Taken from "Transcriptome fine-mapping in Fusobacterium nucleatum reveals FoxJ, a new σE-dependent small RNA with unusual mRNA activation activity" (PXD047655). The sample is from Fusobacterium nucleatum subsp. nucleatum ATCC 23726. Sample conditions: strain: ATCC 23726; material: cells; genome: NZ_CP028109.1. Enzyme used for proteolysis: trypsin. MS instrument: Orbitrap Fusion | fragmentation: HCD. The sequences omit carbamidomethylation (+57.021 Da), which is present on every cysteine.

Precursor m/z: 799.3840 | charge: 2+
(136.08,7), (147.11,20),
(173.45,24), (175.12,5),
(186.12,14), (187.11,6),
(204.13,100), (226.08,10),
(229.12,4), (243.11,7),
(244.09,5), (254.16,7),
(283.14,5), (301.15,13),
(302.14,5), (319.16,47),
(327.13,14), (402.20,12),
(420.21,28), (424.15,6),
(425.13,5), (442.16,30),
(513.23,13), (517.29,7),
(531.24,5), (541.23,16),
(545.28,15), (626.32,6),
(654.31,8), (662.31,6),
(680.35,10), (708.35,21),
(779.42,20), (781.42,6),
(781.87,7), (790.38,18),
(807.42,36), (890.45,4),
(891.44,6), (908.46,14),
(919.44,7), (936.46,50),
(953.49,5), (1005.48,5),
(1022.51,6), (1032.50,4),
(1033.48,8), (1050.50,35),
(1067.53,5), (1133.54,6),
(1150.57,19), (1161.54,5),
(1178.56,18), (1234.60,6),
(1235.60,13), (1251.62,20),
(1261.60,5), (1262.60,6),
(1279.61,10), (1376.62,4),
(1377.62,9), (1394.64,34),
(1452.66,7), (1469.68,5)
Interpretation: RPQYYVENQTDGK (confidence 99%)
PTMs: none; Elemental formula: C69H104N20O24; Calculated mass: 1596.7532 Da; Error: +0.1 ppm; Matched intensity: 77%; Cleavages seen: 10 of 12; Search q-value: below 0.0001; Source protein: 7TM-HD extracellular (HMPREF0397_0582, D5RBJ7); Position in protein: 530-542; Organism: Fusobacterium nucleatum; Residues whose order the peaks leave open: R1-P2, Q3-Y4
Peak labels:
m/z 136.08: imm(Y)
m/z 147.11: y1
m/z 186.12: y2-H2O
m/z 187.11: y2-NH3
m/z 204.13: y2
m/z 226.08: EN-H2O internal
m/z 229.12: VE internal
m/z 243.11: NQ internal
m/z 244.09: EN internal
m/z 254.16: b2
m/z 301.15: y3-H2O
m/z 302.14: y3-NH3
m/z 319.16: y3
m/z 402.20: y4-H2O
m/z 420.21: y4
m/z 517.29: a4
m/z 531.24: y5-NH3
m/z 545.28: b4
m/z 662.31: y6
m/z 680.35: a5
m/z 708.35: b5
m/z 779.42: a6
m/z 790.38: parent-H2O 2+
m/z 807.42: b6
m/z 908.46: a7
m/z 919.44: b7-NH3
m/z 936.46: b7
m/z 1022.51: a8
m/z 1032.50: b8-H2O
m/z 1033.48: b8-NH3
m/z 1050.50: b8
m/z 1150.57: a9
m/z 1161.54: b9-NH3
m/z 1178.56: b9
m/z 1251.62: a10
m/z 1261.60: b10-H2O
m/z 1262.60: b10-H2O iso1
m/z 1279.61: b10
m/z 1376.62: b11-H2O
m/z 1377.62: b11-NH3
m/z 1394.64: b11